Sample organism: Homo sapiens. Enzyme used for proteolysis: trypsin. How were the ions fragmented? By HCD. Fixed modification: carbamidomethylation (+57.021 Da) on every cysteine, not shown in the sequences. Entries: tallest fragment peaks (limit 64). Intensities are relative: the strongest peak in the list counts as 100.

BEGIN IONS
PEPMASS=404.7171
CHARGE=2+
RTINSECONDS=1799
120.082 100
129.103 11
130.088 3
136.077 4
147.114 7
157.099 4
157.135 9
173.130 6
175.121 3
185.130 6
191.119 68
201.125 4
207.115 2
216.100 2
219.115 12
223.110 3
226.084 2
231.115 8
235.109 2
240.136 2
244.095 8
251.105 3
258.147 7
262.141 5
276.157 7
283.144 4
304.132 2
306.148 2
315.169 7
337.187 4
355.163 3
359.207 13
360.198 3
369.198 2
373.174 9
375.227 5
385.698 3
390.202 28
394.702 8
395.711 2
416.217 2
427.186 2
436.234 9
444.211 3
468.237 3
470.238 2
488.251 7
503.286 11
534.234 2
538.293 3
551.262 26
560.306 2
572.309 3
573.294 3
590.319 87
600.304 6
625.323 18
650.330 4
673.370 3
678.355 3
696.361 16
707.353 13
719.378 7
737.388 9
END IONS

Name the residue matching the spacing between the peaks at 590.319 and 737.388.
The gap comes to 147.069. The residue that fits is phenylalanine (F), residue mass 147.068.

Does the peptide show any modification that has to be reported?
Modifications to report: none.

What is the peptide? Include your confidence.
AFSINEK
Assignment confidence: 99%

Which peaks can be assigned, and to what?
147.114 = y1, 276.157 = y2, 390.202 = y3, 503.286 = y4, 590.319 = y5, 737.388 = y6, 369.198 = y6^2, 219.115 = b2, 306.148 = b3, 129.103 = y1-18, 130.088 = y1-17, 258.147 = y2-18, 373.174 = y3-17, 572.309 = y5-18, 573.294 = y5-17, 719.378 = y6-18, 191.119 = a2, 395.711 = p-18^2, 173.130 = int(SI-28), 201.125 = int(SI), 207.115 = int(FS-28), 216.100 = int(NE-28), 226.084 = int(NE-18), 235.109 = int(FS), 244.095 = int(NE), 315.169 = int(SIN), 444.211 = int(SINE), 120.082 = imm F

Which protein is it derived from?
Zinc finger protein 23 (ZNF23, P17027), residues 204 to 210.

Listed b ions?
b2 and b3.